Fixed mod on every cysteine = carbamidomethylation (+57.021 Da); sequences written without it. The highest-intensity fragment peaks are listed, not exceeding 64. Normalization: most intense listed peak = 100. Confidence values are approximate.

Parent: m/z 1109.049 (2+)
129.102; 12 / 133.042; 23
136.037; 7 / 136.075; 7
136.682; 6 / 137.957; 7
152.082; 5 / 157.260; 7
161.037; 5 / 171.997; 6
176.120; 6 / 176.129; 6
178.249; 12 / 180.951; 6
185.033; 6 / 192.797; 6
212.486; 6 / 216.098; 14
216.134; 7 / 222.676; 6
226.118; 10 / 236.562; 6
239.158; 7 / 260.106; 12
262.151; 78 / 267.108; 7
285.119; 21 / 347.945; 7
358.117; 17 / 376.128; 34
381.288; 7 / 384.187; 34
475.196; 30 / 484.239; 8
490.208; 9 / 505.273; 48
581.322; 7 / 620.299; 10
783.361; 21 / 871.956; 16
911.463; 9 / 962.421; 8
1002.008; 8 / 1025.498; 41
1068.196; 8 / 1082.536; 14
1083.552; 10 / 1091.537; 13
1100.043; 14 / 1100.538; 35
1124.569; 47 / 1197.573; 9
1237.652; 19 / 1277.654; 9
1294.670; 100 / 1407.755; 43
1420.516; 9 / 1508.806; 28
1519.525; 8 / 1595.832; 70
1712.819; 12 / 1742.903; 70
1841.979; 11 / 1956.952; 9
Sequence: NTCVFSTLGIVNKYDKDSR - high
Theoretical neutral mass: 2216.0896 Da
Cleavages seen: 15 of 18
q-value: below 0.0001
Residues the ladder does not order: N1-T2, K16-D17, S18-R19
Ion assignments:
133.042: imm(C(cam))
136.075: imm(Y)
216.098: b2
260.106: CV internal
262.151: y2
358.117: b3-H2O
376.128: b3
475.196: b4
505.273: y4
620.299: y5
783.361: y6
871.956: y15²⁺
911.463: y7
1025.498: y8
1100.043: parent-H2O²⁺
1100.538: parent-NH3²⁺
1124.569: y9
1237.652: y10
1277.654: y11-NH3
1294.670: y11
1407.755: y12
1508.806: y13
1595.832: y14
1712.819: b15
1742.903: y15
1841.979: y16

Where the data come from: Biological source: Prevotella intermedia ATCC 25611 = DSM 20706. The sample: strain: ATCC 25611. Protein digestion was performed with trypsin. The spectra were recorded on Orbitrap Fusion Lumos.